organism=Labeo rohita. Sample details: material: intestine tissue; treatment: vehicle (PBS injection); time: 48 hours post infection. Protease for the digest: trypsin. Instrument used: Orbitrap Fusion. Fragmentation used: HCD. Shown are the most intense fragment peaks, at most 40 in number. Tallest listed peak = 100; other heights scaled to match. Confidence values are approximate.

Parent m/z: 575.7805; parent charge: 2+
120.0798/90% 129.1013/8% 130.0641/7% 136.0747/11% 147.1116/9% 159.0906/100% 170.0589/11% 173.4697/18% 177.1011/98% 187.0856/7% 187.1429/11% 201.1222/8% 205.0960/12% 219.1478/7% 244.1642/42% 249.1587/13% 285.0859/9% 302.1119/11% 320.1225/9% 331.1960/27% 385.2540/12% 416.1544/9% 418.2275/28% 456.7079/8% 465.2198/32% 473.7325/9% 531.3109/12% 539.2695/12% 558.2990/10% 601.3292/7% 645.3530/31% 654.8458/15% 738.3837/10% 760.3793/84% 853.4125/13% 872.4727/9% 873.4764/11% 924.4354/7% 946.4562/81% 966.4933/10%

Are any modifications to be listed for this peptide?
No.

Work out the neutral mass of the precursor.
1149.546 Da, the result of (m/z minus 1.00728) times 2.

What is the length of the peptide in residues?
Peptide length = 10 residues.

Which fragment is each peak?
  120.08 imm(F)
  129.10 y1-H2O
  147.11 y1
  159.09 imm(W)
  177.10 a2
  187.09 b2-H2O
  201.12 int. IS
  205.10 b2
  244.16 y2
  302.11 int. WD
  331.20 y3
  416.15 int. WDN
  418.23 y4
  465.22 y8-NH3^2
  473.73 y8^2
  531.31 y5
  645.35 y6
  760.38 y7
  946.46 y8

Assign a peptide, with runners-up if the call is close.
GFWDNISSPK - very high, 99%

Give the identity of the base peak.
The ion imm(W) gives the peak at m/z 159.0906; it corresponds to the immonium ion of tryptophan.

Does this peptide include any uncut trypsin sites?
Missed sites: 0.